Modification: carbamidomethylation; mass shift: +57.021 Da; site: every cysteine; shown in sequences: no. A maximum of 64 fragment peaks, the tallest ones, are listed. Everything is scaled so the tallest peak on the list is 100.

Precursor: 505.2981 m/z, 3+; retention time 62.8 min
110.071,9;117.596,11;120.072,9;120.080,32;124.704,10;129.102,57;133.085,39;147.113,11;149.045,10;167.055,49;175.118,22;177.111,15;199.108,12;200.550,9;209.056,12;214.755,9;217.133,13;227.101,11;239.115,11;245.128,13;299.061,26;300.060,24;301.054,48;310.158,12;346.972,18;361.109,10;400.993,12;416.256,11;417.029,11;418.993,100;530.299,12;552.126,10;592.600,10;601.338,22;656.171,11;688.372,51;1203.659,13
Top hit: IKIPFGGISANQLR, 0.90
PTMs: none | Molecular formula: C69H116N20O18 | Error: -3.4 ppm | Explained intensity: 20% | Cleavages seen: 5 of 13 | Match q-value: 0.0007 | Species: Nitrospira moscoviensis | Observed mass: 1512.872 Da | Order not fixed by the main ion series: I1-I8, Q12-L13
Interpreted peaks: [(120.080, "F immonium"), (175.118, "y1"), (416.256, "y3"), (530.299, "y4"), (601.338, "y5"), (688.372, "y6")]

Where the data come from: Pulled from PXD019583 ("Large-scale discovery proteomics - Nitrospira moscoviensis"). Origin (species): Nitrospira moscoviensis. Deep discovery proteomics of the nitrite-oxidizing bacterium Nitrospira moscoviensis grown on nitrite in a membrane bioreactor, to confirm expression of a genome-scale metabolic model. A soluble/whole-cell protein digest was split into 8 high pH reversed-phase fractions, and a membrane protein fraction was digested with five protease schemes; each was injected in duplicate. Sample conditions: run type: fraction series; strain: M-1; genome: NZ_CP011801.1; material: cells; medium: NOB mineral salts medium with nitrite; setting: membrane bioreactor, steady state; extract: soluble protein fraction, high pH reversed-phase fractionated; fraction: high pH fraction 7. Proteins were cut into peptides with trypsin. Instrument | Q Exactive.